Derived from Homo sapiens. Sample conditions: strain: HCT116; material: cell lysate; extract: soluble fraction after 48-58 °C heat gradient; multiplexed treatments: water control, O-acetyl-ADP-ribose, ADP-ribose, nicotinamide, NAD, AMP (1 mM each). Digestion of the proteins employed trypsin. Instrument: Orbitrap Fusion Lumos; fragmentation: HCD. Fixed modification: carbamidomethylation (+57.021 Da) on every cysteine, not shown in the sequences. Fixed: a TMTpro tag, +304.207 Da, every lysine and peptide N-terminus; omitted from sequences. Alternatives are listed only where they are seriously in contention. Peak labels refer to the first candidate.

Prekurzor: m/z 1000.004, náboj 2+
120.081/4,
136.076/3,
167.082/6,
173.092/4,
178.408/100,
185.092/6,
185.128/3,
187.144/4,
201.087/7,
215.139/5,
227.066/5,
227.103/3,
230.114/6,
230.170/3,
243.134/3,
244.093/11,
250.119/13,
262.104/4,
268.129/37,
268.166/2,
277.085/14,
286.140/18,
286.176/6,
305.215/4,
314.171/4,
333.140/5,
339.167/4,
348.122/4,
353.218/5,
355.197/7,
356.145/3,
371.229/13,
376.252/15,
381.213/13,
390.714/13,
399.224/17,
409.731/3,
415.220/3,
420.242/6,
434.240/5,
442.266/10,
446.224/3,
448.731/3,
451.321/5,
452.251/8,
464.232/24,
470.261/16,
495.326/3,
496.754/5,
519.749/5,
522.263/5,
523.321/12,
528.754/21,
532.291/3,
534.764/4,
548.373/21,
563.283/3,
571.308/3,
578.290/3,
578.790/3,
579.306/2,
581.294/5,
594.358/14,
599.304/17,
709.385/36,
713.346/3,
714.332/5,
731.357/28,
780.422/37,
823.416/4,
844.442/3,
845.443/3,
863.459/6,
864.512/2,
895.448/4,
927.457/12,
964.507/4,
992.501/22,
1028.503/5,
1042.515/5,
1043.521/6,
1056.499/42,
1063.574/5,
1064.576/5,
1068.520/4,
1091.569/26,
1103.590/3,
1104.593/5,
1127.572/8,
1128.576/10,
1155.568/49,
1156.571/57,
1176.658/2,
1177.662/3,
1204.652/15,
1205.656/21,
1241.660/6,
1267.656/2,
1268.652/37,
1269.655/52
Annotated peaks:
mz,ion
262.10,y(2) +EN
333.14,y(3) +A
446.22,y(4) +L
731.36,y(7) +PST
844.44,y(8) +I
376.25,b(1) +A
523.32,b(2) +F
594.36,b(3) +A
709.39,b(4) +D
780.42,b(5) +A
927.46,b(6) +M(ox)
1056.50,b(7) +E
1155.57,b(8) +V
1268.65,b(9) +I
244.09,y(2)-H2O
713.35,y(7)-H2O
714.33,y(7)-NH3
863.46,b(6)-CH4SO
992.50,b(7)-CH4SO
1091.57,b(8)-CH4SO
1204.65,b(9)-CH4SO
495.33,a(2)
1028.50,a(7)
1127.57,a(8)
268.13,internal-PST-H2O
268.17,internal-TLA-H2O
286.14,internal-PST
286.18,internal-TLA
314.17,internal-LAE
348.12,internal-AM(ox)E
399.22,internal-IPST
415.22,internal-TLAE
470.26,internal-PSTLA
599.30,internal-PSTLAE
120.08,F immonium
305.22,whole tag
1128.58,a(8) isotope
1156.57,b(8) isotope
1205.66,b(9)-CH4SO isotope
1269.66,b(9) isotope
Match: AFADAM(ox)EVIPSTLAEN
Estimated confidence: firm, 99%
Modifications: oxidation on M6 | Monoisotopic mass: 1997.9940 Da | Share of listed intensity explained: 60% | Cleavages seen: 12 of 15 | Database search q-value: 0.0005 | Protein match: T-complex protein 1 subunit delta (CCT4, P50991) | Location: 453-468 | Specificity: one end was not made by the enzyme